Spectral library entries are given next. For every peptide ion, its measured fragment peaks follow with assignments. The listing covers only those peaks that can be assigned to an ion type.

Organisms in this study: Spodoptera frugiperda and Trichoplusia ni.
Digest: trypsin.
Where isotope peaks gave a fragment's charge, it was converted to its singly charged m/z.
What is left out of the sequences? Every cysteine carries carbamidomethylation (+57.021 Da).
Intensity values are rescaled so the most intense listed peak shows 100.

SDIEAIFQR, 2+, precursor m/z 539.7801
120.081	1	imm. F
175.072	5	a2
175.119	7	y1
201.124	5	internal DI-CO
203.067	12	b2
215.139	6	internal IE-CO
229.119	3	internal DI
243.134	9	internal IE
276.135	3	internal FQ
286.151	3	y2-NH3
288.155	2	a3
298.140	2	b3-H2O
303.178	5	y2
314.172	6	internal IEA
316.151	10	b3
358.164	1	internal DIE
427.183	2	b4-H2O
433.219	5	y3-NH3
445.193	5	b4
450.247	30	y3
488.236	2	a5
498.220	2	b5-H2O
516.231	6	b5
546.302	1	y4-NH3
563.331	31	y4
617.346	2	y5-NH3
634.368	81	y5
745.397	12	y6-H2O
763.411	100	y6
876.496	23	y7
991.522	3	y8
Confidence: 99%

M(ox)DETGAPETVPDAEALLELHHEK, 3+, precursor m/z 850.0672
227.103	20	internal PE
263.070	23	b2
284.127	8	internal PDA
310.140	10	internal PET-H2O
328.153	32	internal PET
392.113	13	b3
413.217	10	y3
427.221	9	internal PETV
550.274	30	y4
621.222	9	b6
663.359	10	y5
751.392	8	y13^2
800.934	8	y14^2
905.497	15	y7
1018.562	8	y8
1089.591	30	y9
1289.684	10	y11
1501.771	100	y13
Confidence: 99%